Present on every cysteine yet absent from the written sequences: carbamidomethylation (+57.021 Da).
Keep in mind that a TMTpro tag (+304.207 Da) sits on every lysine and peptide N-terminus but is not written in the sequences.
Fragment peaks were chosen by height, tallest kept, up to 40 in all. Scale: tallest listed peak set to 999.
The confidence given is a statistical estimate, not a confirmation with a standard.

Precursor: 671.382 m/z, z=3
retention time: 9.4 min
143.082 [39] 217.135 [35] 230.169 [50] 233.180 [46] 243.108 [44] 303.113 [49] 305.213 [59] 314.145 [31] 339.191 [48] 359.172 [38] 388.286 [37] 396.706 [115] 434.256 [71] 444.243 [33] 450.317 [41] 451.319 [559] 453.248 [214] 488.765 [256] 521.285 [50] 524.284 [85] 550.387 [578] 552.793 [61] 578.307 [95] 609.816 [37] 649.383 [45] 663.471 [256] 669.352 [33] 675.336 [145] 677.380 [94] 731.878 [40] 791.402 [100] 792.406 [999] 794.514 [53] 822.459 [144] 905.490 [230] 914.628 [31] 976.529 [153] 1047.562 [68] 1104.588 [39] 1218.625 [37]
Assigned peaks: 143.08 (internal-AA), 243.11 (internal-AGN), 303.11 (internal-GNM), 305.21 (cleaved tag), 314.15 (internal-AAGN), 359.17 (internal-NML), 434.26 (b1), 451.32 (y1), 521.29 (b2), 550.39 (y2), 578.31 (b3), 649.38 (a4), 663.47 (y3), 677.38 (b4), 792.41 (b5), 794.51 (y4), 905.49 (b6), 976.53 (b7), 1047.56 (b8), 1104.59 (b9), 1218.63 (b10)
Peptide matches: {"ESGVDIAAGNMLVK": 0.99}
Formula: C75[13C]14H152N18[15N]4O27S | Calculated monoisotopic mass: 2011.1269 Da | Explained intensity: 70% | Bond coverage: 13 of 13 | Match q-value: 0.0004 | Protein's organism: Homo sapiens

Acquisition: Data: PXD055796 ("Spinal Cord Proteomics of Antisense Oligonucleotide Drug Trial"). Taxon: Homo sapiens. Recorded for this sample: run type: fraction series; material: spinal cord tissue; extract: high-pH reversed-phase peptide fraction; fraction: 86. enzyme=trypsin. Fragmentation: HCD; instrument: Orbitrap Astral.